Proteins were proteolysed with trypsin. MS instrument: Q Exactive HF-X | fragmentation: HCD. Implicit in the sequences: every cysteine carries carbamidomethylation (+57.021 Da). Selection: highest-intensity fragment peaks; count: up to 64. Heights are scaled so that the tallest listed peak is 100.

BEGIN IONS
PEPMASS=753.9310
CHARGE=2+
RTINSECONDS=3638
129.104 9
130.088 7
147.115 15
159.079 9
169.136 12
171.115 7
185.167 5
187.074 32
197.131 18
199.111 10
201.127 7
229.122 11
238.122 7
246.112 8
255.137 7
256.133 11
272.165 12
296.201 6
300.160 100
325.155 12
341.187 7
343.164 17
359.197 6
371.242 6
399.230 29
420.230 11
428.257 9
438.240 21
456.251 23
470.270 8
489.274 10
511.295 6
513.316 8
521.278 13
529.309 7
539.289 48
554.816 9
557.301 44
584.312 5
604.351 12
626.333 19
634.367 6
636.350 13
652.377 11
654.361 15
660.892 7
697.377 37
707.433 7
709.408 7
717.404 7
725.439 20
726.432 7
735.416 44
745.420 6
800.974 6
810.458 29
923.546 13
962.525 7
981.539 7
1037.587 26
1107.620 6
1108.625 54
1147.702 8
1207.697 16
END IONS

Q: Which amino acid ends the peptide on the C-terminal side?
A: Lysine, symbol K.

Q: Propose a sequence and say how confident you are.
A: DALVANLIAHDQVK
Confidence: secure, 99%

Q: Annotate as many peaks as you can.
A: y1-H2O at 129.10 | y1-NH3 at 130.09 | y1 at 147.12 | a2 at 159.08 | internal-VA at 171.12 | b2 at 187.07 | a3 at 272.17 | b3 at 300.16 | internal-DQV at 343.16 | b4 at 399.23 | b5 at 470.27 | y4 at 489.27 | y10^2 at 554.82 | b6 at 584.31 | y11^2 at 604.35 | y5 at 626.33 | y12-NH3^2 at 652.38 | y12^2 at 660.89 | y6 at 697.38 | precursor-NH3^2 at 745.42 | y7 at 810.46 | y8 at 923.55 | y9 at 1037.59 | y10 at 1108.63 | y11 at 1207.70

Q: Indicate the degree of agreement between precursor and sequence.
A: m/z (calc) = 753.9174; error = +18.1 ppm.

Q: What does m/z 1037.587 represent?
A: What appears at m/z 1037.587 is y9, namely the last 9 residues (NLIAHDQVK), charge 1+.

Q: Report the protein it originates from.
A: NADH-dependent alcohol dehydrogenase (CNY62_00410, A0A1D2LK50, Brochothrix thermosphacta), residues 357 to 370; number of other genes with the same peptide: 1.